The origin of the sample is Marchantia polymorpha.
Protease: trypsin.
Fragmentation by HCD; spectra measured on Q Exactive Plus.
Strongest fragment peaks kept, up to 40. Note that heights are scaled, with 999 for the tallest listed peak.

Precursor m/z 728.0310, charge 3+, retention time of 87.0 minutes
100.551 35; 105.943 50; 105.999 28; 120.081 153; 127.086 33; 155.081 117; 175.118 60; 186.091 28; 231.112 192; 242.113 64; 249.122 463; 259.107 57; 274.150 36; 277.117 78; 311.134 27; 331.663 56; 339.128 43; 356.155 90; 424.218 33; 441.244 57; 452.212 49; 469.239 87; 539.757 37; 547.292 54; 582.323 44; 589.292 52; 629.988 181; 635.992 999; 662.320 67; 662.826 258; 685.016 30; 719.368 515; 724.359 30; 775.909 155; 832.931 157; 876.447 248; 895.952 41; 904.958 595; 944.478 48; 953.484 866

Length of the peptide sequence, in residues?
Peptide length = 19 residues.

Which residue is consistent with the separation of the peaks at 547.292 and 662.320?
A difference of 115.028 is observed; it matches aspartate (D), residue mass 115.027.

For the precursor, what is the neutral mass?
The m/z less the proton mass (1.00728), all multiplied by 3, is 2181.071 Da.

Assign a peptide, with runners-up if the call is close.
EFPGSNIIFVTVTDDESRR, 99%

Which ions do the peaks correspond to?
635.992 is y17(3+), 953.484 is y17(2+), 904.958 is y16(2+), 719.368 is y12(2+), 249.122 is a2, 662.826 is y11(2+), 876.447 is y15(2+), 832.931 is y14(2+), 775.909 is y13(2+), 120.081 is imm(F), 155.081 is internal PG, 356.155 is b3-H2O, 469.239 is internal PGSNI, 277.117 is b2, 662.320 is y5, 242.113 is internal PGS, 175.118 is y1, 259.107 is b2-H2O, 331.663 is y5(2+), 547.292 is y4, 589.292 is y10(2+), 944.478 is y17-H2O(2+), 582.323 is internal PGSNII, 895.952 is y16-H2O(2+), 539.757 is y9(2+), 274.150 is y4(2+), 127.086 is internal PG-CO, 685.016 is y18(3+)